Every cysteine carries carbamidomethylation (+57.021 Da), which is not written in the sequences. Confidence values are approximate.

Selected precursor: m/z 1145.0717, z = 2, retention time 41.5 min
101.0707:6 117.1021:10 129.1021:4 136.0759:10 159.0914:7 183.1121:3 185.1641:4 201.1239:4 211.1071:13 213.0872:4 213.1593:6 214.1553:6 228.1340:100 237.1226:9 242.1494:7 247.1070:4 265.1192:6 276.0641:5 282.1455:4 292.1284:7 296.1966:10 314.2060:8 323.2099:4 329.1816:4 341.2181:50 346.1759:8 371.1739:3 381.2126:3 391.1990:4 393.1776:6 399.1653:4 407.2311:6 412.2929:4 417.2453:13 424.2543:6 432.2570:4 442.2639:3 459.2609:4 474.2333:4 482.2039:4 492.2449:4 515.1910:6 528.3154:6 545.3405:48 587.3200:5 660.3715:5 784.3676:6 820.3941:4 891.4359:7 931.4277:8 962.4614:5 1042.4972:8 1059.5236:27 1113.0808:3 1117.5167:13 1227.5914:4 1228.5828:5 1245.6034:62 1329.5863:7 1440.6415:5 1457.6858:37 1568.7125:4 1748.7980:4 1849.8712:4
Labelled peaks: 432.2570 [y3] | 545.3405 [y4] | 660.3715 [y5] | 820.3941 [y6] | 891.4359 [y7] | 962.4614 [y8] | 1059.5236 [y9] | 1245.6034 [y10] | 1457.6858 [y12] | 1748.7980 [y14] | 1849.8712 [y15] | 228.1340 [b2] | 341.2181 [b3] | 129.1021 [y1-H2O] | 528.3154 [y4-NH3] | 1042.4972 [y9-NH3] | 1227.5914 [y10-H2O] | 1228.5828 [y10-NH3] | 1440.6415 [y12-NH3] | 1568.7125 [y13-NH3] | 784.3676 [y13-H2O^2] | 211.1071 [b2-NH3] | 323.2099 [b3-H2O] | 183.1121 [int(VT-H2O)] | 185.1641 [int(LV-CO)] | 201.1239 [int(VT)] | 213.0872 [int(PD)] | 213.1593 [int(LV)] | 214.1553 [int(QL-CO)] | 237.1226 [int(TY-CO)] | 242.1494 [int(QL)] | 247.1070 [int(TY-H2O)] | 265.1192 [int(TY)] | 276.0641 [int(CD)] | 292.1284 [int(YQ)] | 296.1966 [int(LVT-H2O)] | 314.2060 [int(LVT)] | 393.1776 [int(TYQ)] | 399.1653 [int(PDW)] | 442.2639 [int(QLVT)] | 492.2449 [int(VTYQ)] | 515.1910 [int(PAACD)] | 101.0707 [immonium Q] | 136.0759 [immonium Y] | 159.0914 [immonium W]
Potential peptides:
* VQLVTYQPDWPAACDLREK, 99%
Modifications: only the fixed ones | Elemental formula: C102H157N27O31S | Precursor error: +1.3 ppm | Share of listed intensity explained: 83% | Bonds covered: 13 of 18 | Observed mass: 2288.129 Da

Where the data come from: Sample conditions: run type: standard. Fragmentation type: HCD. These are synthetic peptides, not a digest.